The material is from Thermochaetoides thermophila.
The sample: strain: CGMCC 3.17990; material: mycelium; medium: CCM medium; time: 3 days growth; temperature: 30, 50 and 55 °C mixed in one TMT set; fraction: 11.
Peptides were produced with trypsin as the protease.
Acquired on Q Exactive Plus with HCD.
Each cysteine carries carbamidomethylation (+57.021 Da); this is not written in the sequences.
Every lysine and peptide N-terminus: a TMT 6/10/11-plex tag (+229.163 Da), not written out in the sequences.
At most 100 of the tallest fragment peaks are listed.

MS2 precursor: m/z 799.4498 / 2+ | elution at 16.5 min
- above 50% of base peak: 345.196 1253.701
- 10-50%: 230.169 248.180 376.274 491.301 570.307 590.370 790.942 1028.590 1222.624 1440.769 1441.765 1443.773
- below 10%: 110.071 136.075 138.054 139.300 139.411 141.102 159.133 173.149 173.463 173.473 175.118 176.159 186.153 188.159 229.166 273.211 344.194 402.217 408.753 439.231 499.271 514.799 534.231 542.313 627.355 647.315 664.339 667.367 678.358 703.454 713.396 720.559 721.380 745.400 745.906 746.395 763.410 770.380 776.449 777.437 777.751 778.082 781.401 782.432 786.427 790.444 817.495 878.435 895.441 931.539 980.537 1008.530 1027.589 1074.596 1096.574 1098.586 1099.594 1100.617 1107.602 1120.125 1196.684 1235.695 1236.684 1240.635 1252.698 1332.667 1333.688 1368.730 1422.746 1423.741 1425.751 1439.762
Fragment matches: 376.274 = y1 +K, 491.301 = y2 +D, 590.370 = y3 +V, 703.454 = y4 +I, 817.495 = y5 +N, 931.539 = y6 +N, 1028.590 = y7 +P, 514.799 = y7++, 1196.684 = y9 +PA, 1253.701 = y10 +G, 627.355 = y10++, 345.196 = b1 +N(deam), 402.217 = b2 +G, 499.271 = b3 +P, 570.307 = b4 +A, 781.401 = b6 +PN, 895.441 = b7 +N, 1008.530 = b8 +I, 1107.602 = b9 +V, 1222.624 = b10 +D, 1235.695 = y10-H2O, 1236.684 = y10-NH3, 542.313 = a4, 980.537 = a8, 790.444 = p-H2O++, 790.942 = p-NH3++, 439.231 = internal-PNNI, 230.169 = whole tag
Peptide call: N(deam)GPAPNNIVDK - almost certain
Mods: deamidation on N1 | Monoisotopic mass: 1596.8877 Da | Precursor mass error: -1.7 ppm | Share of listed intensity explained: 67% | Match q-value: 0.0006 | Protein: Histone acetyltransferase type B catalytic subunit (CTHT_0069790, G0SHF0) | Protein's organism: Chaetomium thermophilum | Precursor neutral mass: 1596.885 Da